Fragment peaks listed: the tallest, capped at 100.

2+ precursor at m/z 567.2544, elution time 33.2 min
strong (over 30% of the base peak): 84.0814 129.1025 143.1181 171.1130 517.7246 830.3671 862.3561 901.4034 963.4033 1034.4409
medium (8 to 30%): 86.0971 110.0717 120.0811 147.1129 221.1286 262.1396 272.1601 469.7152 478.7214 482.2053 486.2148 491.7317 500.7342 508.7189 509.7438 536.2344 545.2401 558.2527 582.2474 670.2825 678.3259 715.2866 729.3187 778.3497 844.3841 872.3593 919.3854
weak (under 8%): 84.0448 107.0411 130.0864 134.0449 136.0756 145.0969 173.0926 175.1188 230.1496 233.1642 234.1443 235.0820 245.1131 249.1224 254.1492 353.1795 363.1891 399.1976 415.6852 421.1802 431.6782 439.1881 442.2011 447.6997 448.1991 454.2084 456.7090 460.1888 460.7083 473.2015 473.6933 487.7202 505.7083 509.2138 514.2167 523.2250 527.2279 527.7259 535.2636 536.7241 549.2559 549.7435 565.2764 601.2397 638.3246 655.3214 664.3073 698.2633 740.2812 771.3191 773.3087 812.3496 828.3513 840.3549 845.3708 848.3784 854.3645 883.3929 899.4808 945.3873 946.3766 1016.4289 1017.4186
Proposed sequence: VATFNDTTKD plus a sodium ion in place of a proton (+21.982 Da), site not determined, good
Taxon: Segatella baroniae; Precursor neutral mass: 1132.494 Da
Identified fragments: {"Imm-K-NH3": 84.0814, "Imm-F": 120.0811, "y1": 134.0449, "a2": 143.1181, "internal AT-CO": 145.0969, "b2": 171.1130, "internal AT": 173.0926, "internal TF-CO": 221.1286, "internal TK": 230.1496, "y2-NH3": 245.1131, "internal TF": 249.1224, "b3-H2O": 254.1492, "y2": 262.1396, "b3": 272.1601, "y3": 363.1891, "y7++": 431.6782, "y8-H2O++": 473.2015, "y8-NH3++": 473.6933, "y8++": 482.2053, "b9-H2O++": 491.7317, "b9++": 500.7342, "y9-H2O++": 508.7189, "y9-NH3++": 509.2138, "y9++": 517.7246, "parent-H2O++": 558.2527, "y5": 601.2397, "b6": 670.2825, "y6-NH3": 698.2633, "y6": 715.2866, "b8-H2O": 854.3645, "y7": 862.3561, "y8-H2O": 945.3873, "y8-NH3": 946.3766, "y8": 963.4033, "y9-H2O": 1016.4289, "y9-NH3": 1017.4186, "y9": 1034.4409}

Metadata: The sample is from Segatella baroniae B14. Protein extraction, SDS-PAGE, in-gel tryptic digest, STAGE tips; nano-LC (C18, 110 min gradient) on Q Exactive HF-X, label-free quantification with MaxQuant. Experimental condition: strain: B14; material: cells; medium: M2-B. The peptides result from digestion with trypsin. How were the ions fragmented? By HCD.